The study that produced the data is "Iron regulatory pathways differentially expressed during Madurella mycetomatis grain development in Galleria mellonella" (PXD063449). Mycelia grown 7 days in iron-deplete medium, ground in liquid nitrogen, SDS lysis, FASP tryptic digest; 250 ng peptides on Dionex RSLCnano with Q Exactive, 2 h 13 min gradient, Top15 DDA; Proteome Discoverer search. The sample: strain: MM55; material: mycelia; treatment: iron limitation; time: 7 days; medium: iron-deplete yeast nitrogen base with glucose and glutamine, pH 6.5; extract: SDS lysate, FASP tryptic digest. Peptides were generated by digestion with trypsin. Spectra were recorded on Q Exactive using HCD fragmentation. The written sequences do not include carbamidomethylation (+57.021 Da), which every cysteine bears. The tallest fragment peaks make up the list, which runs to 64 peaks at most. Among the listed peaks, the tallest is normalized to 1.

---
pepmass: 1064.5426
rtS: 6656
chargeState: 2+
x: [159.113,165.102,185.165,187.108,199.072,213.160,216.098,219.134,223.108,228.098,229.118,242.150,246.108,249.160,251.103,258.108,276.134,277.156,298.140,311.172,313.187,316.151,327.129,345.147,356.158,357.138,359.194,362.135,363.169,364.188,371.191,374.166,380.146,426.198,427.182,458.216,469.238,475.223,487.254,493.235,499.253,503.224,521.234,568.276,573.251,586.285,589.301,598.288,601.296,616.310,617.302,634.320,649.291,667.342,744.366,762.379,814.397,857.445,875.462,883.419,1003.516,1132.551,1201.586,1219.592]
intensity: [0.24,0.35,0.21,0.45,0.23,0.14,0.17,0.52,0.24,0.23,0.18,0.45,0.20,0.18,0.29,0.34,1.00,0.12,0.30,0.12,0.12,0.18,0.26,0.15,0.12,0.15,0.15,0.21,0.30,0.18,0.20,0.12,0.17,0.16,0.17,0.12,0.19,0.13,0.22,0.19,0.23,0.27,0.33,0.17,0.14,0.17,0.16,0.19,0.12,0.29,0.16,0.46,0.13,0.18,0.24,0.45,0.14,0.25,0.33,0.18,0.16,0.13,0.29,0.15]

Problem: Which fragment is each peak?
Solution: 219.134 = y2+ | 276.134 = b2+ | 363.169 = b3+ | 521.234 = b5+ | 634.320 = b6+ | 762.379 = b8+ | 875.462 = b9+ | 1003.516 = b10+ | 1132.551 = b11+ | 1219.592 = b12+ | 503.224 = b5-H2O+ | 616.310 = b6-H2O+ | 744.366 = b8-H2O+ | 857.445 = b9-H2O+ | 1201.586 = b12-H2O+ | 228.098 = int SSA-H2O | 242.150 = int AIG | 246.108 = int SSA | 298.140 = int ESV-H2O | 313.187 = int ALQ | 316.151 = int ESV | 359.194 = int SSAI | 362.135 = int ESY-H2O | 364.188 = int SYL | 371.191 = int LQE | 374.166 = int QSSA | 380.146 = int ESY

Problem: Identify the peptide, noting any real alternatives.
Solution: FQSSAIGALQESVESYLVSL - confident

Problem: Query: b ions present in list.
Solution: b2, b3, b5, b6, b8, b9, b10, b11 and b12.

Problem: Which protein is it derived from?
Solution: Histone H3 (MMYC01_209843, A0A175VQ23), residues 85 to 104.

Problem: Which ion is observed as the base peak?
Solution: The identity of the m/z 276.134 peak is b2+: the first 2 residues (FQ), charge 1+.